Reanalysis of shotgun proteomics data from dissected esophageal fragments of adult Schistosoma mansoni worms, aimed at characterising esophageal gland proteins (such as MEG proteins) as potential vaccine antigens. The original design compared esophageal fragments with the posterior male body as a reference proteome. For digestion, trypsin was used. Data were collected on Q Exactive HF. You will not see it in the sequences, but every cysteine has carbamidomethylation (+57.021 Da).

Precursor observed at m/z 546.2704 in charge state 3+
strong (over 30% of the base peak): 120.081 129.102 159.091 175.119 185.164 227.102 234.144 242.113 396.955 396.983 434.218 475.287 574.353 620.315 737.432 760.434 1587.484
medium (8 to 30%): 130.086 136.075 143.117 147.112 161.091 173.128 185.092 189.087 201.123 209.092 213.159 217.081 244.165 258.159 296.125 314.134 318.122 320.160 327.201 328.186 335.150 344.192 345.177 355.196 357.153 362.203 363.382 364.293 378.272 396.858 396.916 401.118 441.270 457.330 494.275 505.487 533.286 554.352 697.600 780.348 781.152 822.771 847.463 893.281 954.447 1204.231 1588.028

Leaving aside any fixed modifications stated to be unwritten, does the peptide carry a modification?
No, there is none to report.

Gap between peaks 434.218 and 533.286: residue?
The step is 99.068; valine (V) has residue mass 99.068 and matches it.

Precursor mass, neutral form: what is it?
1635.789 Da; that is (m/z − 1.00728) times 3.

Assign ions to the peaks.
{"175.119": "y1", "335.150": "y2", "434.218": "y3", "533.286": "y4", "620.315": "y5", "780.348": "y6", "213.159": "b2", "328.186": "b3", "441.270": "b4", "554.352": "b5", "318.122": "y2-NH3", "185.164": "a2"}

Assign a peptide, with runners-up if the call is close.
LVDLLSESCSVVCR
Confidence: 99%
Other contenders: none found

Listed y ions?
y1, y2, y3, y4, y5 and y6.

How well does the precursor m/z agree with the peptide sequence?
m/z (calc) = 546.2726; error = -4.1 ppm.

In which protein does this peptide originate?
Adenylosuccinate synthetase (Smp_055990, C4QCD2), residues 25 to 38; the same sequence is also encoded elsewhere (other genes: 1).

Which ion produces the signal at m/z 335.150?
You are looking at y2 at m/z 335.150, which corresponds to the last 2 residues (CR), charge 1+.